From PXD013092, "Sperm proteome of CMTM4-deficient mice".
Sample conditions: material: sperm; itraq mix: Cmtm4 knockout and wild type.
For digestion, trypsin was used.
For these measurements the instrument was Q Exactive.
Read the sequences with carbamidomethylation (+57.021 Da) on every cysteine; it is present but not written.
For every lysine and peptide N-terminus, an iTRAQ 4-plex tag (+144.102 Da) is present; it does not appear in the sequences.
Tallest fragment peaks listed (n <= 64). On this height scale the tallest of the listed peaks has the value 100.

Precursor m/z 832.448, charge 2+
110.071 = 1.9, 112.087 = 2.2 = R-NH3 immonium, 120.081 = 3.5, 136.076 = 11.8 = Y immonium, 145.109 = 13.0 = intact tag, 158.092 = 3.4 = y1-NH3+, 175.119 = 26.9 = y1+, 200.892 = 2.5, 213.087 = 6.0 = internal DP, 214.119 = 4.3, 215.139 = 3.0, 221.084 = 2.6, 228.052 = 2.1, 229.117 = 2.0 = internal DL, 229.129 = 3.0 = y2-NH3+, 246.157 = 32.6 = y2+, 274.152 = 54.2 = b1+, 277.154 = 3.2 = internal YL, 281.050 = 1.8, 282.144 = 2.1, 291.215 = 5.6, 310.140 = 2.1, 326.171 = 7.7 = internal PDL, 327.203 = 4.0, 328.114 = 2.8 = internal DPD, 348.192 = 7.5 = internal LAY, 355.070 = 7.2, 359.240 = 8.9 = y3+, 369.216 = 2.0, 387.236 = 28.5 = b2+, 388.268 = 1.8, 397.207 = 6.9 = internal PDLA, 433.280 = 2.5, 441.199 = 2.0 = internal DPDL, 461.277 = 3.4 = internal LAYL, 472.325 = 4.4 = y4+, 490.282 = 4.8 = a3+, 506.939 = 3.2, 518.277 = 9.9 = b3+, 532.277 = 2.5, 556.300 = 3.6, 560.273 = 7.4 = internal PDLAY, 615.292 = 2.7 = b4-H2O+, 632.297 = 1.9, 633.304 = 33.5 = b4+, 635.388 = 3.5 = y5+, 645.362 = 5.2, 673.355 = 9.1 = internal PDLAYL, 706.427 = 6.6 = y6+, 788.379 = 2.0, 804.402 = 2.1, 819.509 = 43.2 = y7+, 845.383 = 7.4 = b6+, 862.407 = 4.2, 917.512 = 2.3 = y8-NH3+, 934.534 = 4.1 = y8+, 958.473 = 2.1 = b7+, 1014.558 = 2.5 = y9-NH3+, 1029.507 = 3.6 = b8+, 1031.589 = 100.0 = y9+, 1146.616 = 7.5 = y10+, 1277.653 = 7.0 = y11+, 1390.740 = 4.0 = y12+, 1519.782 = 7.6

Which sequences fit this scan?
EIMDPDLAYLIAR
Estimated confidence: 99%
Other contenders: none

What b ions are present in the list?
b1, b2, b3, b4, b6, b7 and b8.

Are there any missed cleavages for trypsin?
Zero.